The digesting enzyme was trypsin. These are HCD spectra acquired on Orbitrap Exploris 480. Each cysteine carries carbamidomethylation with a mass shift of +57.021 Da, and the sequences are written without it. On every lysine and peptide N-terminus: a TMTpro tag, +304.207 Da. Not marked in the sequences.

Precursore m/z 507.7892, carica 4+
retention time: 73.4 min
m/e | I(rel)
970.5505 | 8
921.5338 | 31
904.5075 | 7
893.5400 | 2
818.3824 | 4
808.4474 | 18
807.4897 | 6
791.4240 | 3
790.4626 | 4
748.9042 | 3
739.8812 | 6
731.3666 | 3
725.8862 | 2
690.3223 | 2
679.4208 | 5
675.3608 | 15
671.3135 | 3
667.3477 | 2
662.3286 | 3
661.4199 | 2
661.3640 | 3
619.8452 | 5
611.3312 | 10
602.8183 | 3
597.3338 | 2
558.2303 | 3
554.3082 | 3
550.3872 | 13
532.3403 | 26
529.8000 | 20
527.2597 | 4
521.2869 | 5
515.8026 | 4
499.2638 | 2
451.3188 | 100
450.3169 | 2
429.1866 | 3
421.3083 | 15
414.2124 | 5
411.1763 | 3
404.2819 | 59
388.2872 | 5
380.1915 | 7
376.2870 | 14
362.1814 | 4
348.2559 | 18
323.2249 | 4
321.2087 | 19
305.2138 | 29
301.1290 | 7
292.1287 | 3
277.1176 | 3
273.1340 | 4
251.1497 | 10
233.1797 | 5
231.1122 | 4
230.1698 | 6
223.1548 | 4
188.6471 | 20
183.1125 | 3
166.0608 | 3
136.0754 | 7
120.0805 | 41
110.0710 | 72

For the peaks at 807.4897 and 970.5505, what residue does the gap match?
With a residue mass of 163.0633, tyrosine (Y) matches the gap of 163.0608.

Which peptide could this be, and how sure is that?
VQFELHYQEVK - near certain, 99%

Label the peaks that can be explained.
110.0710 → Imm-H
120.0805 → Imm-F
136.0754 → Imm-Y
223.1548 → LH-CO internal
251.1497 → LH internal
273.1340 → HY-CO internal
277.1176 → FE internal
292.1287 → YQ internal
301.1290 → HY internal
305.2138 → whole tag
362.1814 → ELH-H2O internal
376.2870 → a1
380.1915 → ELH internal
404.2819 → b1
414.2124 → LHY internal
429.1866 → HYQ internal
451.3188 → y1
521.2869 → b6-NH3++
527.2597 → FELH internal
529.8000 → b6++
532.3403 → b2
550.3872 → y2
554.3082 → y6++
558.2303 → HYQE internal
602.8183 → b7-NH3++
611.3312 → b7++
661.4199 → y3-H2O
675.3608 → b8++
731.3666 → b9-NH3++
739.8812 → b9++
748.9042 → y9++
790.4626 → y4-NH3
791.4240 → b4-NH3
807.4897 → y4
808.4474 → b4
893.5400 → a5
904.5075 → b5-NH3
921.5338 → b5
970.5505 → y5